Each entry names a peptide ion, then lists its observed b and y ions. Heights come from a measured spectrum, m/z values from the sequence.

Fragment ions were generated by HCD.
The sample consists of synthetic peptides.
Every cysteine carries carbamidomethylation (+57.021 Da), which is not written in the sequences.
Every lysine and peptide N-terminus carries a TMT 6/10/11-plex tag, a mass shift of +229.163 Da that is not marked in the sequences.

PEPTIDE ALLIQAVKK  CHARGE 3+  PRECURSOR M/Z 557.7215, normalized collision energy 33
301.207, 50 b1;
367.270, 14 y2++;
376.276, 44 y1;
414.291, 58 b2;
416.805, 12 y3++;
452.323, 29 y4++;
516.352, 61 y5++;
527.375, 88 b3;
572.895, 79 y6++;
629.437, 88 y7++;
640.460, 48 b4;
648.444, 39 b8++;
685.979, 100 y8++;
733.534, 28 y2;
768.518, 28 b5;
839.555, 12 b6;
903.639, 27 y4;
1031.698, 14 y5

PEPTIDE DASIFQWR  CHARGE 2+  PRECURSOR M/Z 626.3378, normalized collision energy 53
175.119, 57 y1;
345.197, 59 b1;
361.198, 10 y2;
416.234, 48 b2;
489.257, 3 y3;
503.266, 100 b3;
616.350, 17 b4;
636.325, 2 y4;
763.419, 3 b5;
907.478, 2 y7

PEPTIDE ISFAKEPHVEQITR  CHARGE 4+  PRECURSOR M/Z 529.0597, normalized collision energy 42
175.119, 17 y1;
276.167, 6 y2;
343.254, 11 b1;
389.251, 7 y3;
441.743, 17 y7++;
456.940, 6 b8+++;
490.270, 5 y8++;
503.328, 66 b5++;
517.309, 22 y4;
532.977, 1 b10+++;
567.850, 100 b6++;
577.355, 24 b3;
616.376, 18 b7++;
646.352, 50 y5;
648.392, 9 b4;
684.906, 8 b8++;
745.420, 52 y6;
798.961, 1 b10++;
882.479, 11 y7;
885.989, 1 y13++;
979.532, 10 y8

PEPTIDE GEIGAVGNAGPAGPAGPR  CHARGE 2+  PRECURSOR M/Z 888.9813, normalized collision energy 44
175.119, 16 y1;
272.172, 10 y2;
287.192, 35 b1;
329.193, 13 y3;
400.230, 3 y4;
416.234, 100 b2;
497.283, 12 y5;
529.318, 24 b3;
554.305, 12 y6;
586.340, 60 b4;
625.342, 2 y7;
657.377, 53 b5;
722.394, 9 y8;
756.445, 20 b6;
779.416, 13 y9;
813.467, 13 b7;
850.453, 9 y10;
927.510, 20 b8;
964.496, 5 y11;
998.547, 10 b9;
1021.517, 15 y12;
1055.568, 14 b10;
1120.586, 7 y13;
1191.623, 4 y14;
1248.644, 13 y15;
1280.680, 1 b13;
1361.728, 9 y16;
1490.771, 2 y17

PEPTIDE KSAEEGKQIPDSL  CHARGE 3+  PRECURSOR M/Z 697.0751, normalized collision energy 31
219.134, 15 y2;
294.218, 9 b1++;
334.161, 6 y3;
337.734, 6 b2++;
373.252, 12 b3++;
431.214, 94 y4;
437.774, 24 b4++;
502.295, 24 b5++;
515.311, 3 y7++;
530.806, 6 b6++;
587.428, 6 b1;
709.435, 21 b7++;
773.464, 76 b8++;
830.006, 100 b9++;
936.046, 6 b11++;
1086.636, 6 y8

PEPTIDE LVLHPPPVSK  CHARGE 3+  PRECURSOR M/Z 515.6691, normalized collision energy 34
330.218, 19 y4++;
343.254, 7 b1;
346.736, 35 b4++;
376.276, 3 y1;
378.744, 99 y5++;
395.263, 8 b5++;
427.271, 100 y6++;
442.323, 19 b2;
443.789, 1 b6++;
463.308, 15 y2;
555.407, 64 b3;
562.376, 7 y3;
659.429, 43 y4;
692.466, 51 b4;
756.482, 29 y5;
853.534, 5 y6

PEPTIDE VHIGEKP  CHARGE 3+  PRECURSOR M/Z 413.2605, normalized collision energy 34
116.071, 17 y1;
233.652, 31 b2++;
290.194, 6 b3++;
318.705, 24 b4++;
329.239, 41 b1;
383.226, 19 b5++;
466.298, 100 b2;
473.328, 20 y2;
561.855, 5 b6++;
579.382, 2 b3;
602.371, 5 y3;
636.403, 2 b4;
659.393, 25 y4;
765.446, 1 b5;
772.477, 2 y5

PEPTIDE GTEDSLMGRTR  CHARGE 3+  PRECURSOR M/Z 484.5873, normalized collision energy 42
175.119, 66 y1;
216.638, 1 y3++;
245.148, 4 y4++;
276.167, 16 y2;
287.192, 9 b1;
310.668, 10 y5++;
367.211, 9 y6++;
388.239, 21 b2;
410.727, 78 y7++;
468.240, 12 y8++;
489.289, 21 y4;
517.282, 34 b3;
532.761, 4 y9++;
583.285, 5 y10++;
620.330, 14 y5;
632.309, 100 b4;
719.341, 40 b5;
733.414, 2 y6;
820.446, 3 y7;
832.425, 5 b6;
935.473, 2 y8;
963.465, 2 b7

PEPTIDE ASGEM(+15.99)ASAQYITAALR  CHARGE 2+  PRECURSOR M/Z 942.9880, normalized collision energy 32
175.119, 100 y1;
301.207, 100 b1;
359.240, 12 y3;
388.239, 50 b2;
430.277, 25 y4;
445.261, 25 b3;
531.325, 38 y5;
574.303, 88 b4;
644.409, 25 y6;
721.339, 12 b5;
792.376, 25 b6;
807.472, 25 y7;
879.408, 25 b7;
950.445, 25 b8;
1006.568, 38 y9;
1078.504, 25 b9;
1093.600, 50 y10;
1164.637, 50 y11;
1241.567, 12 b10;
1354.651, 12 b11;
1584.769, 12 y15

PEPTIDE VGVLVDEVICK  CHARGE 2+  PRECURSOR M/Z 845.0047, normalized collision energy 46
329.239, 46 b1;
376.276, 25 y1;
386.260, 100 b2;
485.328, 83 b3;
536.306, 37 y2;
598.413, 42 b4;
649.390, 16 y3;
697.481, 11 b5;
748.459, 5 y4;
812.508, 41 b6;
877.501, 4 y5;
941.551, 19 b7;
992.528, 3 y6;
1040.619, 4 b8;
1091.597, 2 y7

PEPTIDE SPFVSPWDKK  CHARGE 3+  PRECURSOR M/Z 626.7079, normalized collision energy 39
317.202, 97 b1;
367.270, 100 y2++;
376.276, 21 y1;
414.255, 1 b2;
424.784, 6 y3++;
517.824, 2 y4++;
561.323, 26 b3;
566.350, 49 y5++;
609.866, 35 y6++;
659.400, 16 y7++;
660.392, 25 b4;
732.934, 7 y8++;
733.534, 13 y2;
747.424, 20 b5;
751.924, 3 b9++;
781.461, 48 y9++;
844.477, 2 b6;
848.561, 6 y3;
1030.556, 1 b7;
1034.640, 3 y4;
1131.693, 14 y5;
1145.583, 9 b8;
1218.725, 7 y6;
1317.793, 1 y7

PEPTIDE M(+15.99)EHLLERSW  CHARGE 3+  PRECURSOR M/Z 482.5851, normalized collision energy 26
205.097, 2 y1;
292.129, 2 y2;
322.157, 46 b3++;
345.682, 1 y5++;
377.206, 1 b1;
378.699, 18 b4++;
402.224, 4 y6++;
435.241, 3 b5++;
448.230, 5 y3;
470.754, 5 y7++;
499.763, 2 b6++;
506.248, 9 b2;
577.273, 33 y4;
621.329, 2 b8++;
643.307, 30 b3;
690.357, 100 y5;
756.391, 1 b4;
803.441, 44 y6

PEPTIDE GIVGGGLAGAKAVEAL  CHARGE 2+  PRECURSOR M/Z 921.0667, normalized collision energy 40
132.102, 2 y1;
203.139, 1 y2;
287.192, 100 b1;
400.276, 90 b2;
499.344, 33 b3;
556.366, 13 b4;
613.387, 9 b5;
670.409, 51 b6;
705.945, 21 b12++;
755.479, 20 b13++;
783.493, 16 b7;
820.001, 10 b14++;
854.530, 13 b8;
855.519, 7 b15++;
859.545, 6 y6;
911.551, 12 b9;
930.582, 2 y7;
982.588, 10 b10;
987.604, 5 y8;
1058.641, 4 y9;
1228.746, 2 y11;
1285.768, 1 y12;
1342.789, 3 y13;
1441.858, 1 y14